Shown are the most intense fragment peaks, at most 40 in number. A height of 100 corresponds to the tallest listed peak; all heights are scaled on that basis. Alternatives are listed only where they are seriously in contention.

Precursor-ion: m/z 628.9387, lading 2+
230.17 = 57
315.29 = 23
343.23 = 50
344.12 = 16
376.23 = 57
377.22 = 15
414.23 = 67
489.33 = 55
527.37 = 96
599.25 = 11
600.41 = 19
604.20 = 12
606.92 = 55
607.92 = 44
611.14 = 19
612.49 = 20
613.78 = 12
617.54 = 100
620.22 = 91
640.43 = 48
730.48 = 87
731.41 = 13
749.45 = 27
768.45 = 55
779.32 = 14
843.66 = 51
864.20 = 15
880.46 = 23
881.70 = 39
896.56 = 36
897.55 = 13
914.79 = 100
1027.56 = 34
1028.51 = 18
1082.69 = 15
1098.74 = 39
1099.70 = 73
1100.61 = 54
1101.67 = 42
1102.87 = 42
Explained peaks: {"a1+": 315.29, "b1+": 343.23, "y1+": 376.23, "y1+ isotope": 377.22, "b2+": 414.23, "y2+": 489.33, "b3+": 527.37, "y3-NH3+": 600.41, "a4+": 612.49, "y3+": 617.54, "p-H2O++": 620.22, "b4+": 640.43, "y4+": 730.48, "y4+ isotope": 731.41, "b5+": 768.45, "y5+": 843.66, "b6+": 881.70, "y6+": 914.79}
Call: (tmt)-LALLQLK(tmt), firm
Modifications: a TMT 6/10/11-plex tag on the N-terminus and a TMT 6/10/11-plex tag on K7 | Molecular formula: C54[13C]8H111N11[15N]2O13 | Calculated monoisotopic mass: 1255.8633 Da | Backbone bonds with an ion: 6 of 6 | Residues the ladder does not order: none

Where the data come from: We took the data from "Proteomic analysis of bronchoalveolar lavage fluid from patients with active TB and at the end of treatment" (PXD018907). Sample species: Homo sapiens. Sample details: material: bronchoalveolar lavage fluid supernatant; mixed groups: active TB pretreatment and end of treatment in one TMT set; extract: albumin and IgG depleted, C18 StageTip fractionated peptides; fraction: fraction 9. Proteins were cut into peptides with trypsin. Note that the data were acquired on Orbitrap Fusion Lumos with CID fragmentation. Low-resolution MS/MS; allow 0.5 m/z on fragment masses.